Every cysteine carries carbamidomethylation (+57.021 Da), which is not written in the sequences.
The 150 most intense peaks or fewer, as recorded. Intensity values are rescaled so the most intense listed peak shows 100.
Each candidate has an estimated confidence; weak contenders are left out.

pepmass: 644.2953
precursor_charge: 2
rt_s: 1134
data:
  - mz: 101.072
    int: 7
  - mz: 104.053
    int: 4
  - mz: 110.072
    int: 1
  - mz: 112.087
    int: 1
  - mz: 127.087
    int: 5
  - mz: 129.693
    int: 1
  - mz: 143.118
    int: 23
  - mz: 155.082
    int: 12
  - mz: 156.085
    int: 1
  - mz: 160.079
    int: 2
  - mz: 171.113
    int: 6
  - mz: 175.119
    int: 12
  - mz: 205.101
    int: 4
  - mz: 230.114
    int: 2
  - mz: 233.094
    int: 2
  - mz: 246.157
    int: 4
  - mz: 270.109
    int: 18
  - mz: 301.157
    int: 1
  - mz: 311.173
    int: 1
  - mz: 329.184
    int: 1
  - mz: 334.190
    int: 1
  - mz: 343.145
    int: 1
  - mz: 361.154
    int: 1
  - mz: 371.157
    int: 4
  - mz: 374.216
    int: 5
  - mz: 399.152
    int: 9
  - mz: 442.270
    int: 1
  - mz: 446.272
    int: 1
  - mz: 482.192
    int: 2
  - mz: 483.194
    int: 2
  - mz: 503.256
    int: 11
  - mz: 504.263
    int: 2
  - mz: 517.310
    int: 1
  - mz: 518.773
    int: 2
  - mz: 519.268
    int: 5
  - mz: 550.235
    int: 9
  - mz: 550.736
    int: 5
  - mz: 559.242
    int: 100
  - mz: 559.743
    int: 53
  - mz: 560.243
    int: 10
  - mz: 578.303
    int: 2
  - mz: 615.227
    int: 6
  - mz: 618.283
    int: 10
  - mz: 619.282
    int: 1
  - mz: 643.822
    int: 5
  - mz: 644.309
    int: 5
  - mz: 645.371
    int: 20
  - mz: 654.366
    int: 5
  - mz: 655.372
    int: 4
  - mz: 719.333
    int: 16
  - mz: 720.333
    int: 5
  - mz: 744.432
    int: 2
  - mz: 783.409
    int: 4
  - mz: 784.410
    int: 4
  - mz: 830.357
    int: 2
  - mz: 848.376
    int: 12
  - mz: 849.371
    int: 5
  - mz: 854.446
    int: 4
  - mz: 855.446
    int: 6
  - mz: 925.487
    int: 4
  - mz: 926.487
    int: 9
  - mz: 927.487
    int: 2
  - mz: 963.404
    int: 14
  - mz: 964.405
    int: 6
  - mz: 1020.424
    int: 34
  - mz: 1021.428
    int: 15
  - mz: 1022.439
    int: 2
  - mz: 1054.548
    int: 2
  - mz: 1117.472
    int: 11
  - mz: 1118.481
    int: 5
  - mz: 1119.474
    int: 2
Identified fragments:
y1: 175.119
y2: 246.157
y3: 374.216
y4: 503.256
y5: 618.283
y6: 719.333
y7: 848.376
y8: 963.404
y9: 1020.424
y10: 1117.472
y10 2+: 559.242
b2: 171.113
y10-H2O 2+: 550.235
a2: 143.118
int(PG-CO): 127.087
int(PG): 155.082
int(PGD): 270.109
int(PGDE): 399.152
int(PGDETD): 615.227
immonium Q: 101.072
immonium R-NH3: 112.087
int(PG) M+1: 156.085
y4 M+1: 504.263
y10-H2O 2+ M+1: 550.736
y10 2+ M+1: 559.743
y10 2+ M+2: 560.243
y5 M+1: 619.282
y6 M+1: 720.333
y8 M+1: 964.405
y9 M+1: 1021.428
y9 M+2: 1022.439
y10 M+1: 1118.481
Top hit: GLPGDETDEQAR
Conf.: secure
Other possibilities: none found
Mods: none | Molecular formula: C51H82N16O23 | Intensity explained: 77% | Cleavages seen: 10 of 11 | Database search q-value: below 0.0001 | Organism: Paracoccus denitrificans | Observed mass: 1286.576 Da | Stretches of unproven order: G1-L2
Likely interfering peptide: MTQAAEHALSAR, charge 2, m/z 643.32; its peaks: b2 233.094, b3 361.154, y4 446.272, y5 517.310, y6 654.366, y7 783.409, y8 854.446, y9 925.487

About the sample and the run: Source organism: Paracoccus denitrificans PD1222. Sample conditions: strain: PD1222; material: cells; time: mid-exponential phase; extract: SDS lysate, tryptic peptides (SP3). Enzyme used for proteolysis: trypsin. The data come from Q Exactive.